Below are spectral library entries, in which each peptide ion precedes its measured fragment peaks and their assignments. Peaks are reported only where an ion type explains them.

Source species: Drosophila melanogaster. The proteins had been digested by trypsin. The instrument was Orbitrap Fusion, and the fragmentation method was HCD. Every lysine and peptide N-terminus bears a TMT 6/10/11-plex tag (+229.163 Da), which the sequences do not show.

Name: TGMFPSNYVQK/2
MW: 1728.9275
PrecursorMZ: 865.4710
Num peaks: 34
136.076 6 imm(Y)
230.170 100 whole tag
281.124 3 int(PSN-H2O)
299.134 6 int(PSN)
303.222 11 a1
331.217 19 b1
376.275 47 y1
388.239 26 b2
462.198 8 int(PSNY)
486.323 3 y2-H2O
487.307 8 y2-NH3
491.284 31 a3
504.334 38 y2
519.279 70 b3
561.266 5 int(PSNYV)
603.402 24 y3
638.352 40 a4
666.347 60 b4
689.324 3 int(PSNYVQ)
766.465 14 y4
850.432 6 b6
856.959 7 precursor-NH3^2+
880.508 9 y5
936.479 5 a7
964.475 22 b7
967.540 9 y6
1047.563 4 y7-NH3
1064.592 54 y7
1099.543 11 a8
1127.537 18 b8
1211.660 12 y8
1226.606 11 b9
1354.661 5 b10
1399.723 7 y10
Match confidence: 99%

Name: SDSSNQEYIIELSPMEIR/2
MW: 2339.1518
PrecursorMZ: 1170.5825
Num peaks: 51
136.076 14 imm(Y)
158.092 11 y1-NH3
175.119 45 y1
201.105 9 int(PM-CO)
215.138 6 int(IE-CO)
229.100 12 int(PM)
230.170 70 whole tag
243.133 8 int(IE)
271.176 9 y2-NH3
288.202 74 y2
317.202 22 b1
358.142 33 int(PME)
417.245 6 y3
432.228 100 b2
445.174 11 int(SPME)
471.227 9 int(PMEI)
491.265 9 a3
519.261 27 b3
578.298 15 a4
606.292 20 b4
628.311 20 y5-NH3
645.337 38 y5
692.340 12 a5
715.339 6 y6-NH3
720.334 34 b5
732.370 27 y6
820.398 18 a6
845.454 50 y7
848.393 36 b6
949.441 17 a7
960.408 9 b7-NH3
974.496 26 y8
977.436 79 b7
1087.580 27 y9
1112.505 14 a8
1123.476 10 b8-NH3
1140.498 63 b8
1162.076 17 precursor-NH3^2+
1200.663 18 y10
1225.589 6 a9
1236.564 6 b9-NH3
1253.582 35 b9
1363.725 18 y11
1366.664 10 b10
1367.668 11 b10 13C
1492.768 10 y12
1493.770 12 y12 13C
1495.707 11 b11
1496.710 16 b11 13C
1908.930 10 y16
1909.934 19 y16 13C
Match confidence: 99%

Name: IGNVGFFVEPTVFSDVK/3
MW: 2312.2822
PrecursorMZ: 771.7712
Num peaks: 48
120.081 87 imm(F)
171.113 10 int(PT-CO)
173.128 5 int(TV-CO)
181.097 28 int(PT-H2O)
199.108 14 int(PT)
201.123 3 int(TV)
219.149 13 int(FV-CO)
229.118 5 int(VE)
230.170 28 whole tag
247.144 7 int(FV)
280.165 12 int(PTV-H2O)
298.176 6 int(PTV)
315.259 5 a1
332.123 2 int(FSD-H2O)
343.254 9 b1
350.134 3 int(FSD)
376.186 2 int(FVE)
376.275 45 y1
400.275 5 b2
475.343 59 y2
486.323 4 a3
514.318 29 b3
585.391 14 a4
590.370 25 y3
613.386 20 b4
647.302 3 int(PTVFSD)
659.392 2 y4-H2O
670.408 74 b5
677.402 47 y4
789.481 32 a6
806.460 3 y5-H2O
817.476 100 b6
824.471 55 y5
923.539 11 y6
936.550 17 a7
964.544 59 b7
1024.586 7 y7
1035.623 4 a8
1063.612 20 b8
1103.630 3 y8-H2O
1121.639 22 y8
1164.659 5 a9
1165.663 5 a9 13C
1192.654 23 b9
1193.657 25 b9 13C
1250.681 2 y9
1251.683 3 y9 13C
1372.746 2 b11-H2O
Match confidence: 99%

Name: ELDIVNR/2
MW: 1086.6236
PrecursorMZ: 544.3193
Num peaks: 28
158.092 8 y1-NH3
175.119 36 y1
201.123 2 int(LD-CO)
214.118 2 int(VN)
229.118 2 int(LD)
230.170 28 whole tag
272.135 17 y2-NH3
289.162 4 y2
331.217 9 a1
342.202 3 int(LDI)
359.212 17 b1
371.203 4 y3-NH3
388.230 4 y3
444.301 3 a2
472.296 8 b2
484.287 5 y4-NH3
501.314 51 y4
535.313 2 precursor-H2O^2+
535.805 8 precursor-NH3^2+
587.323 100 b3
599.314 2 y5-NH3
616.341 6 y5
672.412 4 a4
700.407 46 b4
729.425 15 y6
771.481 3 a5
799.476 16 b5
913.520 4 b6
Match confidence: 99%

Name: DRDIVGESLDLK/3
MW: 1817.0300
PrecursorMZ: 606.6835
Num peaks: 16
230.170 100 whole tag
308.666 30 b3^2+
358.264 10 y1-H2O
376.275 73 y1
489.359 46 y2
507.774 17 b7^2+
551.289 14 b8^2+
599.298 16 b3-NH3
604.386 37 y3
665.345 37 b10^2+
712.382 17 b4-NH3
717.470 7 y4
804.502 14 y5
990.568 12 y7
1014.542 8 b7
1329.683 9 b10
Match confidence: 99%